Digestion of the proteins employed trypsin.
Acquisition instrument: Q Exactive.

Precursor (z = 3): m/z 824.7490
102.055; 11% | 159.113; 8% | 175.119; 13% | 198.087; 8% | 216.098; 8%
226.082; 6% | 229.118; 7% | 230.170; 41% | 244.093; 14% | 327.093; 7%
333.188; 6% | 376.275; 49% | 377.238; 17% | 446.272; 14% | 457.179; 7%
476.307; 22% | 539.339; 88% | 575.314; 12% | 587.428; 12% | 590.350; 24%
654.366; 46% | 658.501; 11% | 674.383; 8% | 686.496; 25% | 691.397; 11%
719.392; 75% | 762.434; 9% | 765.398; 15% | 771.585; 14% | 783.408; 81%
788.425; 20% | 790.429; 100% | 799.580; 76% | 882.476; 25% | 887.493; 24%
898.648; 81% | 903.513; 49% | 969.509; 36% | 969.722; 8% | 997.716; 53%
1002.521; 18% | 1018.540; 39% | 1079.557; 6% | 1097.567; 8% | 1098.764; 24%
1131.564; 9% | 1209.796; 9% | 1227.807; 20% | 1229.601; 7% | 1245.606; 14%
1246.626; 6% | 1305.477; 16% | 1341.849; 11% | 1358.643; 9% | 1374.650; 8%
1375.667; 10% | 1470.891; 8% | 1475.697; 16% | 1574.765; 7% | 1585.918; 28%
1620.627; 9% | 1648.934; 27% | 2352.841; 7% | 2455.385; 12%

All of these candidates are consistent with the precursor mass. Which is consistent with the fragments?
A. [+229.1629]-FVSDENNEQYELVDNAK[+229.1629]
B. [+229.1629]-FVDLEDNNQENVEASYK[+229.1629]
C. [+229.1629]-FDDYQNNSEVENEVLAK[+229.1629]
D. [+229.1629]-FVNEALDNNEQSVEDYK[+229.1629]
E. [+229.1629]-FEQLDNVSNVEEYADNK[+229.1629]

D, namely [+229.1629]-FVNEALDNNEQSVEDYK[+229.1629].

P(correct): 99%
Matched peaks:
376.275,y1 +K[+229.1629]
539.339,y2 +Y
654.366,y3 +D
783.408,y4 +E
882.476,y5 +V
969.509,y6 +S
1097.567,y7 +Q
377.238,b1 +[+229.1629]-F
476.307,b2 +V
590.350,b3 +N
719.392,b4 +E
790.429,b5 +A
903.513,b6 +L
1018.540,b7 +D
1246.626,b9 +NN
1375.667,b10 +E
765.398,y4-H2O
1079.557,y7-H2O
1229.601,b9-NH3
1358.643,b10-NH3
691.397,a4
762.434,a5
198.087,internal-QS-H2O
216.098,internal-QS
226.082,internal-NE-H2O
229.118,internal-LD
244.093,internal-NE
102.055,imm(E)
230.170,intact tag